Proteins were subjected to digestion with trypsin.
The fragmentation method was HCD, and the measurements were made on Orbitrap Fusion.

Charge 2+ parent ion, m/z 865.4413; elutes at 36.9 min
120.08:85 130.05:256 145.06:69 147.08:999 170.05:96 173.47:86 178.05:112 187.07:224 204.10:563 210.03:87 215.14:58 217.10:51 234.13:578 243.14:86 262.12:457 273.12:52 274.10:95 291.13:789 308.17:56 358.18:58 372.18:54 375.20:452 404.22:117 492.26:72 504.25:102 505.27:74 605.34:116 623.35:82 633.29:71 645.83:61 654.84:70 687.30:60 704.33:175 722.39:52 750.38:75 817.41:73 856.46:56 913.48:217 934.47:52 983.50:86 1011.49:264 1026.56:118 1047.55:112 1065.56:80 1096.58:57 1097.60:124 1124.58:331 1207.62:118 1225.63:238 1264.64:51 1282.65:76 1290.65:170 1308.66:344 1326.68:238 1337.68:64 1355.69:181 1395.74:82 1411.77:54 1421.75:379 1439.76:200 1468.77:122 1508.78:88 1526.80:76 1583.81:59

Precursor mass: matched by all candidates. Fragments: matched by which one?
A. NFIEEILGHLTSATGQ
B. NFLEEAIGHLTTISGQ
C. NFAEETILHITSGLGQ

(B)
The b and y ion matches total 11 for A, 24 for B and 6 for C.

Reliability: very strong, 99%
Assignments: {"120.08": "immonium F", "130.05": "y_1-NH3", "145.06": "internal-SG", "147.08": "y_1", "187.07": "y_2-NH3", "204.10": "y_2", "215.14": "internal-LT", "234.13": "a_2", "243.14": "internal-LE", "262.12": "b_2", "273.12": "y_3-H2O", "274.10": "y_3-NH3", "291.13": "y_3", "308.17": "internal-IGH", "358.18": "b_3-NH3", "372.18": "internal-LEE", "375.20": "b_3", "404.22": "y_4", "504.25": "b_4", "505.27": "y_5", "633.29": "b_5", "654.84": "b_12-H2O++", "687.30": "b_6-NH3", "704.33": "b_6", "817.41": "b_7", "856.46": "y_8", "913.48": "y_9", "983.50": "a_9", "1011.49": "b_9", "1026.56": "y_10", "1096.58": "a_10", "1097.60": "y_11", "1124.58": "b_10", "1207.62": "b_11-H2O", "1225.63": "b_11", "1308.66": "b_12-H2O", "1326.68": "b_12", "1337.68": "y_13-H2O", "1355.69": "y_13", "1411.77": "a_13", "1421.75": "b_13-H2O", "1439.76": "b_13", "1468.77": "y_14", "1508.78": "b_14-H2O", "1526.80": "b_14", "1583.81": "b_15"}